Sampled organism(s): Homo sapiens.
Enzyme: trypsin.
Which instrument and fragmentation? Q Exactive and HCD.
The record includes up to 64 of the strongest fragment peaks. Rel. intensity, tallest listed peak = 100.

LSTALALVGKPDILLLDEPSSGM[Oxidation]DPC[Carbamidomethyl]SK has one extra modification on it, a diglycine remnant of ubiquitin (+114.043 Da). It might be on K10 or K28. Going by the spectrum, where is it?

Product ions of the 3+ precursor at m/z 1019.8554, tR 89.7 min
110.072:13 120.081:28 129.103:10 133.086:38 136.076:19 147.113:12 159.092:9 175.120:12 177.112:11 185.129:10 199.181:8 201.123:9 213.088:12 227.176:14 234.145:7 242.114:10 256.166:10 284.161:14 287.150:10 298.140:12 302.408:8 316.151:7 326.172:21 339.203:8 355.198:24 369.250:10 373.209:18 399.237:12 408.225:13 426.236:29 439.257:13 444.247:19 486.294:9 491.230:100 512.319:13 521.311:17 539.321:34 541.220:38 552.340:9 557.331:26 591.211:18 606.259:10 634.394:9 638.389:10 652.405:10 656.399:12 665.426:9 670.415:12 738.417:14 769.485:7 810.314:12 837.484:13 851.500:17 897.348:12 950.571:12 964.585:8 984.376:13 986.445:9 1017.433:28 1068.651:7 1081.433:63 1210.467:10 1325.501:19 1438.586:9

The modification is placed on K10, which gives LSTALALVGK[GG]PDILLLDEPSSGM[Oxidation]DPC[Carbamidomethyl]SK. K10, not K28, is consistent with y4 at 491.230, y10++ at 541.220 and y10 at 1081.433.

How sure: 99%
Assigned peaks: y1 at 147.113; y2 at 234.145; y4 at 491.230; y5 at 606.259; y7 at 810.314; y8 at 897.348; y9 at 984.376; y10 at 1081.433; y10++ at 541.220; y11 at 1210.467; y12 at 1325.501; y13 at 1438.586; b2 at 201.123; b4 at 373.209; b5 at 486.294; b6 at 557.331; b7 at 670.415; b8 at 769.485; b10 at 1068.651; y1-H2O at 129.103; y10-CH4SO at 1017.433; b3-H2O at 284.161; b4-H2O at 355.198; b6-H2O at 539.321; b7-H2O at 652.405; int(AL) at 185.129; int(IL-CO) at 199.181; int(PD) at 213.088; int(IL) at 227.176; int(ALA) at 256.166; int(PDI) at 326.172; int(ALAL) at 369.250; int(VGK[GG]) at 399.237; int(PDIL) at 439.257; int(LVGK[GG]) at 512.319; int(PDILL) at 552.340; int(PSSGM[Oxidation]D) at 591.211; int(PDILLL) at 665.426